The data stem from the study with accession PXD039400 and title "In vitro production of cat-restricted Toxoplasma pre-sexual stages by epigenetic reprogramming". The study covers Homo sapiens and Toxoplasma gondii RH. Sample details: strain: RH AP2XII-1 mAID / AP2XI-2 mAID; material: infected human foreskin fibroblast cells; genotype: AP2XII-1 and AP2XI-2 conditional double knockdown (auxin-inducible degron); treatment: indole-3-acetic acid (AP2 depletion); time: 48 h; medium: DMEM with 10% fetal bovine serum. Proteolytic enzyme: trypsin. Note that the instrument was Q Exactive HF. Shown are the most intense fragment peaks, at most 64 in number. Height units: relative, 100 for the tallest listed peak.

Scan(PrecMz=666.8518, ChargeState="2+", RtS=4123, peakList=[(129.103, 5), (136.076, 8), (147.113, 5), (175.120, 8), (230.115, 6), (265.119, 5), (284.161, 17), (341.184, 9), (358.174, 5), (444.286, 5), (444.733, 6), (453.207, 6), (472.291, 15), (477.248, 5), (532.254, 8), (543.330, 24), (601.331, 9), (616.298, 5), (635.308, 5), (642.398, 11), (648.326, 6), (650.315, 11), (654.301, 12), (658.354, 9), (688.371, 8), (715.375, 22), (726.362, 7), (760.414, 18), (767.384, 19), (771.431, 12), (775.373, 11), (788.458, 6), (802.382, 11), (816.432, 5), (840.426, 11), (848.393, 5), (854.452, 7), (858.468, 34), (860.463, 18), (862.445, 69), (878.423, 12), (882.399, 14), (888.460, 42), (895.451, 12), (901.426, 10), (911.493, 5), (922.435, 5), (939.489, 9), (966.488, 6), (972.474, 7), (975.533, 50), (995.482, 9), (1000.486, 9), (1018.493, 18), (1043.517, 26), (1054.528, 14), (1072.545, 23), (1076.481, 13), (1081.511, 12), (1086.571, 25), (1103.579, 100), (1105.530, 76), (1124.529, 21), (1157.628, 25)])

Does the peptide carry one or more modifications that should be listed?
No, there is none to report.

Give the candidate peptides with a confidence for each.
TQQLFNEPTVR
Est. probability: 99%
Alternatives: none

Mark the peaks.
| m/z | ion |
|---|---|
| 175.120 | y(1) |
| 230.115 | b(2) |
| 358.174 | b(3) |
| 472.291 | y(4) |
| 601.331 | y(5) |
| 715.375 | y(6) |
| 862.445 | y(7) |
| 975.533 | y(8) |
| 1086.571 | y(9)-NH3 |
| 1103.579 | y(9) |

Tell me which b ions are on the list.
b2 and b3.

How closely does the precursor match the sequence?
The error is +4.3 ppm relative to the theoretical m/z of 666.8490.

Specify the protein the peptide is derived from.
Uncharacterized protein (BN1205_107540, B6KRA8, Toxoplasma gondii), residues 101 to 111.